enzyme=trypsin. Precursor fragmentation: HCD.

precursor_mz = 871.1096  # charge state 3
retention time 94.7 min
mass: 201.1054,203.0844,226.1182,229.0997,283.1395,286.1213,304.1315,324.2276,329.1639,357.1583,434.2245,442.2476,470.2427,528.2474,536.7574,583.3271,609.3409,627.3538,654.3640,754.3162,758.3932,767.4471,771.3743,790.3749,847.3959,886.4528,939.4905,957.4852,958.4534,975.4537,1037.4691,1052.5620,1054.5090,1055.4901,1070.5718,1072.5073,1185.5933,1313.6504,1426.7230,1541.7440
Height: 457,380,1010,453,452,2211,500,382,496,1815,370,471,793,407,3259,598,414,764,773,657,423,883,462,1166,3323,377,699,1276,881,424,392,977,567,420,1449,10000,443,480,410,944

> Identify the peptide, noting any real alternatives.
MATPLLMQALPMGALPQGPMQN(+0.98)ATK
Match confidence: probable

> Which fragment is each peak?
201.1054 = int. PM-CO, 203.0844 = b2, 226.1182 = int. PQ, 229.0997 = int. PM, 283.1395 = int. PQG, 286.1213 = b3-H2O, 304.1315 = b3, 324.2276 = int. PLL, 357.1583 = int. PMQ, 434.2245 = y4, 470.2427 = int. PMGAL, 528.2474 = y10-NH3++, 536.7574 = y10++, 583.3271 = int. PLLMQ, 609.3409 = b6-H2O, 627.3538 = b6, 654.3640 = int. PLLMQA, 758.3932 = b7, 771.3743 = y15++, 790.3749 = y7, 847.3959 = y8, 886.4528 = b8, 957.4852 = b9, 975.4537 = y9, 1052.5620 = b10-H2O, 1055.4901 = y10-NH3, 1070.5718 = b10, 1072.5073 = y10, 1185.5933 = y11, 1313.6504 = y13, 1426.7230 = b14, 1541.7440 = y15